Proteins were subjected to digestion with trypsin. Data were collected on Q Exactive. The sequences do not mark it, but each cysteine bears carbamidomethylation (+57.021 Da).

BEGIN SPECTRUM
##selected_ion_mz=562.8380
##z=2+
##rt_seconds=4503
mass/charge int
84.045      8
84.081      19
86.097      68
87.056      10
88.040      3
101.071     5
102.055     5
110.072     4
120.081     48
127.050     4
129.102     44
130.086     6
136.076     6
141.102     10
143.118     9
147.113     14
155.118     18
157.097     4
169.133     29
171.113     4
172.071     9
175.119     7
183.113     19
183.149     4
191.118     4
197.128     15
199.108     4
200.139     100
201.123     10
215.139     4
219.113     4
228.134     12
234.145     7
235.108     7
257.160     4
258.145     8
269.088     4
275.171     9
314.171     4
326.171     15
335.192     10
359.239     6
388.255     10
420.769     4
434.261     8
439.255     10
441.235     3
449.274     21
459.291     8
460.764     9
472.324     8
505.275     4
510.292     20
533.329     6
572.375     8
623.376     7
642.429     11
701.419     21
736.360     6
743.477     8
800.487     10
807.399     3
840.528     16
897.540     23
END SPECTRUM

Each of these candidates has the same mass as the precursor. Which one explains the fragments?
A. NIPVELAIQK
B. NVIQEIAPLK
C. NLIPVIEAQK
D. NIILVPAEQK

NIPVELAIQK, candidate A. Counting the matched b and y ions gives 10 for A, 1 for B, 5 for C and 5 for D.

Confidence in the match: confident, 99%
Matched peaks: 147.113 y1 +K, 275.171 y2 +Q, 388.255 y3 +I, 459.291 y4 +A, 572.375 y5 +L, 701.419 y6 +E, 800.487 y7 +V, 897.540 y8 +P, 449.274 y8^2+, 228.134 b2 +NI, 129.102 y1-H2O, 130.086 y1-NH3, 257.160 y2-H2O, 258.145 y2-NH3, 87.056 a1, 200.139 a2, 169.133 internal PV-CO, 197.128 internal PV, 314.171 internal ELA, 326.171 internal PVE, 439.255 internal IPVE, 510.292 internal PVELA, 623.376 internal PVELAI, 84.045 imm. E-H2O, 84.081 imm. K-NH3, 86.097 imm. L/I, 101.071 imm. Q, 102.055 imm. E